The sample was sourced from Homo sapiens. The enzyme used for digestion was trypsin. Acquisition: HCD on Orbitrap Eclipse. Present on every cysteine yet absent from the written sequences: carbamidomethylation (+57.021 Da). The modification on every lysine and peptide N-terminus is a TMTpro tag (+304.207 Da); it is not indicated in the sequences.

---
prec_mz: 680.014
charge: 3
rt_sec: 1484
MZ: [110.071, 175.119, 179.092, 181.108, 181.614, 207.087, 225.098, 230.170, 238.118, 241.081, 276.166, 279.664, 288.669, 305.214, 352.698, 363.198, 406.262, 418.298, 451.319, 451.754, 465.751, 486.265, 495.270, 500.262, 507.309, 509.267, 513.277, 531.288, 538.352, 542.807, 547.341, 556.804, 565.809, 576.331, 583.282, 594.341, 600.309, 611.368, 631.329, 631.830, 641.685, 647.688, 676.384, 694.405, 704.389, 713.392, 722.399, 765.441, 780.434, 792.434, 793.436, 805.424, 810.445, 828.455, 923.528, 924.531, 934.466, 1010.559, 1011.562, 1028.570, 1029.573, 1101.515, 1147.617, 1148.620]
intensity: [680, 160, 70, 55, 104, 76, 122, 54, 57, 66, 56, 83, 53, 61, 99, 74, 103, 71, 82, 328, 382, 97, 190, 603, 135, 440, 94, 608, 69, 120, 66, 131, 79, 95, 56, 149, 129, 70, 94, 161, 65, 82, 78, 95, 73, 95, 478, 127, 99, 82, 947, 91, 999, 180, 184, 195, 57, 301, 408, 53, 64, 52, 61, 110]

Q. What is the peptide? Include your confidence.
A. TTSQAHSLPLS(ph)PASTR
Conf.: very strong, 99%
Lower-ranked matches: nothing close

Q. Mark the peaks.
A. 175.119 (y1+), 276.166 (y2+), 363.198 (y3+), 531.288 (y5+), 406.262 (b1+), 507.309 (b2+), 594.341 (b3+), 722.399 (b4+), 793.436 (b5+), 465.751 (b6++), 509.267 (b7++), 565.809 (b8++), 513.277 (y5-H2O+), 600.309 (y6-H3PO4+), 713.392 (y7-H3PO4+), 810.445 (y8-H3PO4+), 923.528 (y9-H3PO4+), 1010.559 (y10-H3PO4+), 1147.617 (y11-H3PO4+), 576.331 (b3-H2O+), 704.389 (b4-H2O+), 500.262 (b7-H2O++), 556.804 (b8-H2O++), 694.405 (a4+), 765.441 (a5+), 207.087 (HS-H2O internal), 225.098 (HS internal), 110.071 (immonium H), 305.214 (intact tag), 924.531 (y9-H3PO4+ isotope)

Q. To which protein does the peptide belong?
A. Nuclear factor NF-kappa-B p105 subunit (NFKB1, P19838), residues 897 to 912.

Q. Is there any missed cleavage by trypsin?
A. Count: 0.

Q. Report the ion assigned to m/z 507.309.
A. m/z 507.309 corresponds to b2+, i.e. the first 2 residues (TT), charge 1+.

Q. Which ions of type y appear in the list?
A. y1, y2, y3 and y5.